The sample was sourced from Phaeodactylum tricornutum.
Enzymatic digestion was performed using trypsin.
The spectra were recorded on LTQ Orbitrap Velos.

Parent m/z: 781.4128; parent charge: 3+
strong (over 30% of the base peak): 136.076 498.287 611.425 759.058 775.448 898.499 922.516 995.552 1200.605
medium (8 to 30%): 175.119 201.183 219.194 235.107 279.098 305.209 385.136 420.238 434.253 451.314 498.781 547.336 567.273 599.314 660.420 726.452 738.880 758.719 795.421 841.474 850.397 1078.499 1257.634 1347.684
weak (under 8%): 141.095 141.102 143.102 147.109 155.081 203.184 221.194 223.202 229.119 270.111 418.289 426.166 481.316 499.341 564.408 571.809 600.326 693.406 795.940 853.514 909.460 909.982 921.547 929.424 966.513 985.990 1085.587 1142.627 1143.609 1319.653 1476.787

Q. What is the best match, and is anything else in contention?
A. [iTRAQ8plex]-ELLDFYDFPGDDIPIIR (almost certain, 99%)

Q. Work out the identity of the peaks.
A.
136.076: imm(Y)
155.081: internal PG
175.119: y1
229.119: internal LD
279.098: internal YD
385.136: internal PGDD
426.166: internal DFY
434.253: b1
481.316: y4-NH3
498.287: y9++
547.336: b2
571.809: y10++
611.425: y5
660.420: b3
726.452: y6
775.448: b4
841.474: y7
898.499: y8
922.516: b5
995.552: y9
1085.587: b6
1142.627: y10
1200.605: b7
1257.634: y11
1347.684: b8

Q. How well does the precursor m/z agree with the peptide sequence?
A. theoretical_mz=781.4122; error=+0.7 ppm.